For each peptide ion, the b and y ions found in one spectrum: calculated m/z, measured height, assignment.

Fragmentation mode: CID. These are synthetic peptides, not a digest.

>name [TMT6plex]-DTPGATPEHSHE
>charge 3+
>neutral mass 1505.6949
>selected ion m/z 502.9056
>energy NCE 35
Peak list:
148.060   4 = y(1)
255.109   2 = y(4) 2+
285.119   7 = y(2)
319.630   1 = y(5) 2+
345.197   28 = b(1)
368.156   97 = y(6) 2+
372.151   16 = y(3)
418.680   23 = y(7) 2+
446.245   13 = b(2)
454.199   42 = y(8) 2+
482.710   55 = y(9) 2+
509.210   8 = y(4)
531.236   1 = y(10) 2+
568.283   4 = b(9) 2+
581.760   10 = y(11) 2+
600.319   28 = b(4)
611.799   5 = b(10) 2+
638.253   9 = y(5)
671.356   86 = b(5)
680.328   41 = b(11) 2+
735.306   100 = y(6)
772.404   45 = b(6)
836.353   5 = y(7)
907.390   2 = y(8)

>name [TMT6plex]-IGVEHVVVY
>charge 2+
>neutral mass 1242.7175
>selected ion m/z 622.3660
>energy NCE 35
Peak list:
281.150   2 = y(2)
383.226   20 = b(5) 2+
432.761   52 = b(6) 2+
482.295   99 = b(7) 2+
499.344   1 = b(3)
531.829   100 = b(8) 2+
628.387   2 = b(4)
765.446   5 = b(5)
864.514   9 = b(6)
963.582   4 = b(7)

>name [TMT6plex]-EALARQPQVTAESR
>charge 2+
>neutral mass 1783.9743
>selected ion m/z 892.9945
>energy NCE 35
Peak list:
262.151   20 = y(2)
359.213   18 = b(1)
391.194   2 = y(3)
430.250   19 = b(2)
462.231   4 = y(4)
498.295   1 = b(7) 2+
543.334   23 = b(3)
562.325   11 = b(8) 2+
563.278   9 = y(5)
586.313   3 = y(10) 2+
611.859   10 = b(9) 2+
614.371   19 = b(4)
621.831   3 = y(11) 2+
662.347   24 = y(6)
678.373   4 = y(12) 2+
697.901   17 = b(11) 2+
713.892   100 = y(13) 2+
762.423   28 = b(12) 2+
770.472   35 = b(5)
790.405   4 = y(7)
805.939   27 = b(13) 2+
898.531   14 = b(6)
995.584   1 = b(7)
1015.517   32 = y(9)
1123.642   8 = b(8)
1171.618   2 = y(10)
1222.711   9 = b(9)
1242.655   2 = y(11)
1323.758   4 = b(10)
1394.795   7 = b(11)
1426.776   2 = y(13)
1523.838   73 = b(12)
1610.870   17 = b(13)

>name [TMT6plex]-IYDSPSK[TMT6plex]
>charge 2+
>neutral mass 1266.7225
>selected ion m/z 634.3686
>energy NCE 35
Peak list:
343.254   16 = b(1)
376.276   9 = y(1)
463.308   5 = y(2)
506.318   8 = b(2)
560.361   19 = y(3)
621.345   100 = b(3)
647.393   93 = y(4)
708.377   13 = b(4)
762.419   11 = y(5)
892.461   2 = b(6)
925.483   27 = y(6)

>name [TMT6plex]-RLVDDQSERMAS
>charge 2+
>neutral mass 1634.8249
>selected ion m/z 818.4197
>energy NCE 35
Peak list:
386.271   6 = b(1)
464.229   8 = y(4)
499.355   3 = b(2)
586.809   2 = b(8) 2+
593.271   2 = y(5)
598.424   7 = b(3)
625.788   1 = y(11) 2+
664.860   14 = b(9) 2+
680.303   3 = y(6)
713.451   100 = b(4)
730.380   13 = b(10) 2+
765.898   38 = b(11) 2+
808.362   27 = y(7)
828.478   49 = b(5)
923.389   68 = y(8)
956.536   2 = b(6)
1038.416   3 = y(9)
1043.568   2 = b(7)
1137.484   2 = y(10)
1172.611   9 = b(8)
1250.568   8 = y(11)

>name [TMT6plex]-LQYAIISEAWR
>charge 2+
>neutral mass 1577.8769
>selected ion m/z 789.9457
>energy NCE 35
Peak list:
343.254   93 = b(1)
361.198   5 = y(2)
432.235   69 = y(3)
471.313   61 = b(2)
473.261   12 = y(8) 2+
561.278   20 = y(4)
618.822   3 = y(10) 2+
634.376   51 = b(3)
648.310   39 = y(5)
705.413   98 = b(4)
761.394   83 = y(6)
818.497   86 = b(5)
874.478   39 = y(7)
931.581   69 = b(6)
945.515   59 = y(8)
1018.613   20 = b(7)
1108.579   71 = y(9)
1147.656   44 = b(8)
1218.693   58 = b(9)
1236.637   100 = y(10)
1404.772   19 = b(10)

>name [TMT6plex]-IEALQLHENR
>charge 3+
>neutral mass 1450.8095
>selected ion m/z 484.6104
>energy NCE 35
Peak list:
175.119   4 = y(1)
278.135   38 = y(4) 2+
289.162   36 = y(2)
334.677   18 = y(5) 2+
343.254   2 = b(1)
398.707   4 = y(6) 2+
418.204   44 = y(3)
455.249   4 = y(7) 2+
472.297   16 = b(2)
490.767   2 = y(8) 2+
517.813   21 = b(7) 2+
543.334   82 = b(3)
555.263   100 = y(4)
582.335   39 = b(8) 2+
639.356   10 = b(9) 2+
656.418   52 = b(4)
668.347   52 = y(5)
784.477   46 = b(5)
796.406   12 = y(6)
897.561   23 = b(6)